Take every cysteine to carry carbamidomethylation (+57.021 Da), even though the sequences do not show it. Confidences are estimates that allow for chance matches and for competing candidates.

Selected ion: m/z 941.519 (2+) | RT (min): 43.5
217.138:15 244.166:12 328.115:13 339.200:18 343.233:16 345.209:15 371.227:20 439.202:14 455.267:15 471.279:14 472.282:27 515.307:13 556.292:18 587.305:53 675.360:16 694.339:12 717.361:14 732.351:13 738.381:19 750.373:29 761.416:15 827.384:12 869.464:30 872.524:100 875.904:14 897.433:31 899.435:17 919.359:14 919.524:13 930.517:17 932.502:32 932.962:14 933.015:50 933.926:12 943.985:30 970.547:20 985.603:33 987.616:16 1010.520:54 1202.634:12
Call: KIETDYFIPLFGLTPK (high)
Backbone bonds with an ion: 8 of 15
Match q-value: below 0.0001
Measured neutral mass: 1881.023 Da
Order not shown by the fragments: K1-E3, P9-L13, P15-K16
Matched peaks: 244.166 is y2 | 343.233 is a3 | 345.209 is y3 | 371.227 is b3 | 472.282 is b4 | 587.305 is b5 | 675.360 is b11-H2O++ | 732.351 is b6-H2O | 750.373 is b6 | 872.524 is y8 | 897.433 is b7 | 932.502 is prec-H2O++ | 933.015 is prec-NH3++ | 985.603 is y9 | 1010.520 is b8 | 1202.634 is b10-H2O

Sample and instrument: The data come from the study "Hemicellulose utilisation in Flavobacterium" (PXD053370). Species of origin: Flavobacterium sp. F52. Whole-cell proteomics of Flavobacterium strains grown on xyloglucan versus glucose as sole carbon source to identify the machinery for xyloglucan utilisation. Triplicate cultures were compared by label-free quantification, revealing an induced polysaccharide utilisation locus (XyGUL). The sample: material: whole cells; medium: minimal A medium with glucose. For digestion, trypsin was used. Recorded on Orbitrap Fusion.